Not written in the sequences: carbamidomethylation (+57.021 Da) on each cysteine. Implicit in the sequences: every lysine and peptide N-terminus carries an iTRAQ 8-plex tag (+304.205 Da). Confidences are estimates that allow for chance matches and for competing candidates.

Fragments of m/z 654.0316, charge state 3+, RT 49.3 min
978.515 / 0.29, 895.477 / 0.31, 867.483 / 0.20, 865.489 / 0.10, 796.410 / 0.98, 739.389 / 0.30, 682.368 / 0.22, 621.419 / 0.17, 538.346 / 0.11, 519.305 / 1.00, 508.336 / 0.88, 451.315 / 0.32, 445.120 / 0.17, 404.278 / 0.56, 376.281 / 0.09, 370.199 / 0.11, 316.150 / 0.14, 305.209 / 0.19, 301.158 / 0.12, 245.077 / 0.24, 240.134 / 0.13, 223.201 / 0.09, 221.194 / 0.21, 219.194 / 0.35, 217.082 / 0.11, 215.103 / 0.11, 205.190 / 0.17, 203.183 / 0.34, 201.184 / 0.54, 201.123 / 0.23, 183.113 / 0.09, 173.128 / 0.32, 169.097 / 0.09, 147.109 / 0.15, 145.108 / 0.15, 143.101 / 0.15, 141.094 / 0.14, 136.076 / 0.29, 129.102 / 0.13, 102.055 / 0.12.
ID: VDYGGVTVDELGK [0.99]
PTMs: only the fixed ones
Calculated mass: 1959.0774 Da
Intensity explained: 70%
Cleavages seen: 10 of 12
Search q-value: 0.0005
Measured neutral mass: 1959.073 Da
Order not shown by the fragments: T7-V8, D9-E10
Peak assignments:
102.055	imm. E
136.076	imm. Y
173.128	int VT-CO
183.113	int VT-H2O
201.123	int VT
215.103	int VD
217.082	int DE-CO
245.077	int DE
305.209	cleaved tag
316.150	int TVD
376.281	a1
404.278	b1
451.315	y1
508.336	y2
519.305	b2
621.419	y3
682.368	b3
739.389	b4
796.410	b5
865.489	y5
867.483	a6
895.477	b6
978.515	b7-H2O

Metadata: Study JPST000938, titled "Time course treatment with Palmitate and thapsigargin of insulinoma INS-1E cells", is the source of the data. The origin of the sample is Rattus rattus. Conditions of this sample: material: INS-1E insulinoma cells; strain: INS-1E. Proteolytic enzyme: trypsin. The instrument was LTQ Orbitrap Velos, and the fragmentation method was HCD.